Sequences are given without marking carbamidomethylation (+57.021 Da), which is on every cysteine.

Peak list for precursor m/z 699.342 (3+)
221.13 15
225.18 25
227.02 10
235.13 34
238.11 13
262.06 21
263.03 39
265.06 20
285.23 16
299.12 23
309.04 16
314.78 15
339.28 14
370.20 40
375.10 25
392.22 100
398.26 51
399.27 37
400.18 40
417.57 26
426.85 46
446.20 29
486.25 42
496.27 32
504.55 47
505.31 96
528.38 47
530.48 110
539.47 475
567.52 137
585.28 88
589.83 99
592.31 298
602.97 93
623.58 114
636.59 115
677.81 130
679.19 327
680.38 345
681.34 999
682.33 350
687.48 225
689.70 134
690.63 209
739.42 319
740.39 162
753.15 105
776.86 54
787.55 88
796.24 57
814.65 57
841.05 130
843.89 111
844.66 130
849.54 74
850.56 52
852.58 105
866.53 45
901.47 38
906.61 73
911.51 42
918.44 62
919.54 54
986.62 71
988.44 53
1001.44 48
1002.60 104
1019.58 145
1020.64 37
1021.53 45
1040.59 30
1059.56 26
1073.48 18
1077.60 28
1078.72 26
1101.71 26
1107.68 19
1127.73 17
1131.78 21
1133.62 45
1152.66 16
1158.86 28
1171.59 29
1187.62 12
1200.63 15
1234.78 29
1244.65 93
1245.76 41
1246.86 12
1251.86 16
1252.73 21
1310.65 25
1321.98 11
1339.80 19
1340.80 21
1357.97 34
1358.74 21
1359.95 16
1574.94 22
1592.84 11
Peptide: VANLFDEETPQIFSLCGR 50% / VANIFDEETPQIFSLCGR 50%
The I/L forms fit the peaks equally well.
Precursor neutral mass: 2095.004 Da
Matched peaks for the leading candidate:
b3 285.23
y3 392.22
b4 398.26
y7^2+ 426.85
y4 505.31
b5-NH3 528.38
y9-H2O^2+ 530.48
y9^2+ 539.47
y10^2+ 589.83
y5 592.31
b12^2+ 679.19
y6 739.42
y6 iso1 740.39
b13^2+ 753.15
b14-H2O^2+ 787.55
y14-H2O^2+ 841.05
b15-H2O^2+ 843.89
y7 852.58
b8-NH3 901.47
y15^2+ 906.61
b8 918.44
b9 1019.58
b9 iso1 1020.64
y9-H2O 1059.56
y9 1077.60
b11 1244.65
b11 iso1 1245.76

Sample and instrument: This one is from Populus tremula x Populus alba. The study asks whether poplar LYM2 paralogs and PcLYM2-2 splice variants are made as proteins and bind chitin. Leaf protein extracts of soil-grown grey poplar were enriched on chitin magnetic beads, and the pull-downs were separated by SDS-PAGE, digested in-gel and analysed by LC-MS/MS; there is no control group. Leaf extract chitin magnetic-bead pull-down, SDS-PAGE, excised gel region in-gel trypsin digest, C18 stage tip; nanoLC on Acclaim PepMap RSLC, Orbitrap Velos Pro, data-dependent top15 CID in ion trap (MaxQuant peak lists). Experimental condition: strain: INRA 717-1B4; material: leaf; extract: chitin bead affinity pull-down, SDS-PAGE gel slice in-gel tryptic digest. Proteins were cut into peptides with trypsin. Run on LTQ Orbitrap Velos. Low-resolution MS/MS; allow 0.5 m/z on fragment masses.